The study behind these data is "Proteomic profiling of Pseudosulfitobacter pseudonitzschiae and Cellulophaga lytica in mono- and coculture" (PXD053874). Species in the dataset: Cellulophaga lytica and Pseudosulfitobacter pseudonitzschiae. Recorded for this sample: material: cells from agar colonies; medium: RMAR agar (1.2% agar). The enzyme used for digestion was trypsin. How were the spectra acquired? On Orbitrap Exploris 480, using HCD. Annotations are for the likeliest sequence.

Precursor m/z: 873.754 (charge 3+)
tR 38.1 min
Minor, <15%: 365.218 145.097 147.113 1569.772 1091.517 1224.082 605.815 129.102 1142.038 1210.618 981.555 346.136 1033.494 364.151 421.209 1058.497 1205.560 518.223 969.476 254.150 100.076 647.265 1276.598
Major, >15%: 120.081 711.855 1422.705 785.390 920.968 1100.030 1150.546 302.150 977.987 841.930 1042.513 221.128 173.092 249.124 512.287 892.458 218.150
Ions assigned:
120.081,F immonium
711.855,y12++
1422.705,y12
785.390,y13++
920.968,y16++
1100.030,y19++
1150.546,y20++
302.150,b3-H2O
977.987,y17++
841.930,y14++
1042.513,y18++
221.128,int TF-CO
173.092,b2
249.124,int TF
512.287,y4
892.458,y15++
218.150,y2
365.218,y3
145.097,a2
147.113,y1
1569.772,y13
1091.517,y19-NH3++
1224.082,y21++
605.815,y10++
129.102,y1-H2O
1142.038,y20-NH3++
1210.618,y10
981.555,y8
364.151,int FTD
421.209,b4
518.223,b5-H2O
969.476,y17-NH3++
647.265,b6-H2O
Likeliest peptide: ATFTDENGTLFPDNDERAIFFAK
Probability: 99%
Modifications: none; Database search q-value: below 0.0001; From protein: starch synthase (Celly_1050, F0RES4); Residues: 104-126; Taxon: Cellulophaga lytica; Order not fixed by the main ion series: A1-T2, P12-D13, N14-D15, E16-I19